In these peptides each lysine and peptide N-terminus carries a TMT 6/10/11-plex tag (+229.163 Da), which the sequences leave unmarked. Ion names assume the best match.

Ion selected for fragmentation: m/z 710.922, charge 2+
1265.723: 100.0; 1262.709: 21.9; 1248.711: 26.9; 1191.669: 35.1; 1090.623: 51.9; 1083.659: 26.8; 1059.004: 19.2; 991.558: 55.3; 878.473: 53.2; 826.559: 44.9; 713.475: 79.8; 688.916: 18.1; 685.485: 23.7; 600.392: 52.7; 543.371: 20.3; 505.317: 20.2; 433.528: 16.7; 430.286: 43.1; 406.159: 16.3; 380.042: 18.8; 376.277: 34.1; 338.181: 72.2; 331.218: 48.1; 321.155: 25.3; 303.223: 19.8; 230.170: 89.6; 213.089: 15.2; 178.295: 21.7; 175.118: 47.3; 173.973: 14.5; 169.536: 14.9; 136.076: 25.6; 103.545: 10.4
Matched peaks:
- 230.17: tag ion
- 713.48: b_5
- 338.18: y_2
- 991.56: y_8
- 878.47: y_7
- 600.39: b_4
- 1090.62: y_9
- 331.22: b_1
- 175.12: y_1
- 826.56: b_6
- 430.29: b_2
- 1083.66: b_8
- 136.08: Y immonium
- 321.16: y_2-NH3
- 685.49: a_5
- 543.37: b_3
- 303.22: a_1
Shortlist:
- TVLGLIQEYR | near certain
Cleavages seen: 8 of 9
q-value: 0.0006
Residues the ladder does not order: Q7-E8

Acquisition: The sample was sourced from Canis lupus familiaris. Time-resolved APEX2 proximity proteomics of ZO-1 in MDCK-II cells after a calcium switch, to follow how tight junction composition changes during belt assembly. Samples are compared with the calcium-depleted state (time zero) using TMT10plex labelling. Digestion enzyme: trypsin. Source instrument: Orbitrap Fusion Lumos.